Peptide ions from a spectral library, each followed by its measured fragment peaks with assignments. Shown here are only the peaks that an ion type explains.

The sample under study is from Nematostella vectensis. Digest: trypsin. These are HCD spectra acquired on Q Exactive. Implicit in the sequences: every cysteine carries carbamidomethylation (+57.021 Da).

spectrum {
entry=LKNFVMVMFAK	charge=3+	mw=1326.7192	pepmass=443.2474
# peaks
104.053, 86 imm M
120.081, 100 imm F
129.102, 75 y1-H2O
130.086, 20 y1-NH3
147.113, 44 y1
200.140, 13 y2-H2O
203.121, 46 int. VM-CO
218.150, 66 y2
231.116, 54 int. VM
234.123, 16 int. NF-CO
242.186, 12 b2
251.122, 20 int. MF-CO
262.118, 22 int. NF
279.116, 22 int. MF
350.152, 15 int. MFA
356.230, 9 b3
361.187, 28 int. NFV
362.155, 20 int. MVM
365.218, 80 y3
378.185, 19 int. FVM
449.222, 7 int. VMFA
475.304, 11 a4
486.272, 7 b4-NH3
496.259, 78 y4
503.298, 25 b4
509.222, 7 int. MVMF
574.367, 7 a5
585.339, 7 b5-NH3
595.327, 76 y5
602.368, 20 b5
726.368, 73 y6
733.401, 14 b6
}
Match probability: 0.99

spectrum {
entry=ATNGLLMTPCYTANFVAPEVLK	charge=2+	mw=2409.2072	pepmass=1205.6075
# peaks
227.102, 4 int. PE
260.195, 6 y2
285.156, 12 int. NGL
326.172, 6 int. PEV
344.154, 9 b4
429.247, 11 a5
439.230, 8 b5-H2O
440.214, 7 b5-NH3
457.237, 10 b5
542.325, 7 a6
552.312, 9 b6-H2O
553.300, 12 b6-NH3
570.329, 12 b6
585.362, 41 y5
656.402, 28 y6
683.354, 6 b7-H2O
684.340, 7 b7-NH3
701.364, 6 b7
755.464, 11 y7
784.402, 15 b8-H2O
802.409, 9 b8
804.905, 7 y14++
902.532, 6 y8
1016.566, 7 y9
1087.627, 4 y10
1351.712, 6 y12
1494.713, 10 y13-NH3
1608.808, 100 y14
1709.853, 28 y15
1737.828, 5 b16-NH3
1840.897, 21 y16
1953.967, 7 y17
}
Match probability: 0.99

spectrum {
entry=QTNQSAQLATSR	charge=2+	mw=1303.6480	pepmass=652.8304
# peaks
101.071, 12 a1
175.118, 14 y1
212.103, 14 b2-H2O
213.087, 15 b2-NH3
230.113, 11 b2
243.108, 8 int. NQ
262.148, 9 y2
327.129, 12 b3-NH3
344.156, 12 b3
363.198, 31 y3
434.235, 38 y4
542.216, 8 b5-NH3
547.320, 32 y5
643.829, 100 precursor-H2O++
675.380, 9 y6
746.411, 29 y7
833.450, 61 y8
961.503, 12 y9
1075.552, 29 y10
}
Match probability: 0.99